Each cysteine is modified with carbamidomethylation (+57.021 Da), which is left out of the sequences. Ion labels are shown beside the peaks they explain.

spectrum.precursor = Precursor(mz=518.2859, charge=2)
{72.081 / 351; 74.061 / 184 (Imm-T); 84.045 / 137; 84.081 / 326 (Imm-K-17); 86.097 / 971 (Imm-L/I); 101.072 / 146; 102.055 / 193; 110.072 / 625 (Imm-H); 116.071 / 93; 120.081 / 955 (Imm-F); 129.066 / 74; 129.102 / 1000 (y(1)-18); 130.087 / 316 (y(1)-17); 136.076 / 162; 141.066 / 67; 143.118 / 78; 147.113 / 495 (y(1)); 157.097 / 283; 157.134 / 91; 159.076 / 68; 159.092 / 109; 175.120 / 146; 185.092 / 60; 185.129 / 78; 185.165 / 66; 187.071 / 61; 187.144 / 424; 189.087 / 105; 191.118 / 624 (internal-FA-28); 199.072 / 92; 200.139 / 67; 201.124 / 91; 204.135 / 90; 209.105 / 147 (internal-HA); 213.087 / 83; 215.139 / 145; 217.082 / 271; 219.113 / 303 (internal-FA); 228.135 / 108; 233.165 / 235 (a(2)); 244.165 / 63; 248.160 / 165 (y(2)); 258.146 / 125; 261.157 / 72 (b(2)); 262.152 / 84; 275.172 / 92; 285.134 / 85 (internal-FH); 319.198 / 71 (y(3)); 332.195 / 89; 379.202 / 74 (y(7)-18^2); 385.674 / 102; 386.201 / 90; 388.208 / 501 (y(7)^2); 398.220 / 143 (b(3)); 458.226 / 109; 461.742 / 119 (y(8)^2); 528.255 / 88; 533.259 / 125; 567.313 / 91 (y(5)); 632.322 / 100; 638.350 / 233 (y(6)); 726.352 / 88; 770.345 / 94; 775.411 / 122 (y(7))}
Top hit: LFHATFATK
Reliability: 99%
Chemical formula: C50H74N12O12
Error: +2.2 ppm
Matched intensity: 61%
Bond coverage: 7 of 8
Source protein: Probable enoyl-CoA hydratase, mitochondrial (ech-6, P34559)
Organism: Caenorhabditis elegans
Observed mass: 1034.557 Da

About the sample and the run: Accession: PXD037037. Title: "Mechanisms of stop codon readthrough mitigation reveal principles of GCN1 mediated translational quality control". The study's record names Caenorhabditis elegans and Homo sapiens. The sample was digested using trypsin. For these measurements the instrument was Q Exactive HF and fragmentation was done by HCD.